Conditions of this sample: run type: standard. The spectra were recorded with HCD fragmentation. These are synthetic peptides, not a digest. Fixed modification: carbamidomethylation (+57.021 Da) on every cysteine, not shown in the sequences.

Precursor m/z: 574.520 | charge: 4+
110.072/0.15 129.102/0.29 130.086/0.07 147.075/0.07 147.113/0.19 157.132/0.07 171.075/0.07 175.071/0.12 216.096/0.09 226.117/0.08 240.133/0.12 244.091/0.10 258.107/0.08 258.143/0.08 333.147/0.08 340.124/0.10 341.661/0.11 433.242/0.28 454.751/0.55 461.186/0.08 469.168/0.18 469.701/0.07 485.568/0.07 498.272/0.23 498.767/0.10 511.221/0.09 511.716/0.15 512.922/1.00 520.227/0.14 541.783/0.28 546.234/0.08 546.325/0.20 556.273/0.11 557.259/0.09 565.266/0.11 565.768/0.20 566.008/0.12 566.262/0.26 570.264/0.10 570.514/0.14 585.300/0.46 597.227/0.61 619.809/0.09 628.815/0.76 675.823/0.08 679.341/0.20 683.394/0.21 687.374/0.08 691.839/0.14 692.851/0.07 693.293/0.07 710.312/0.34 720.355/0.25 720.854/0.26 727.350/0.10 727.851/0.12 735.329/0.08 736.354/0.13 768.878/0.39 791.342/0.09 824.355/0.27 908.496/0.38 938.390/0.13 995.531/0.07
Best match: DSHEQLNNTSSSSPQHLSAQK (0.99)
PTMs: none; Calculated monoisotopic mass: 2294.0523 Da; Explained intensity: 63%; Bond coverage: 15 of 20; Stretches of unproven order: S2-H3, P14-H16, S18-Q20
Annotated peaks:
628.815  y12 2+
597.227  b5
454.751  y8 2+
585.300  y11 2+
908.496  y8
710.312  b6
129.102  y1-H2O
541.783  y10 2+
433.242  y4
824.355  b7
498.272  y9 2+
679.341  y13 2+
546.325  y5
147.113  y1
469.168  b4
110.072  imm(H)
511.716  b9-NH3 2+
520.227  b9 2+
570.514  precursor-NH3 4+ 13C
736.354  y14 2+
938.390  b8
175.071  a2
727.851  y14-NH3 2+
727.350  y20 3+
340.124  b3
570.264  precursor-NH3 4+
619.809  y12-H2O 2+
511.221  b9-H2O 2+
216.096  int. NT
461.186  b8-NH3 2+
258.143  y2-NH3
226.117  int. PQ
258.107  int. EQ
130.086  y1-NH3
469.701  b8 2+
693.293  b6-NH3
995.531  y9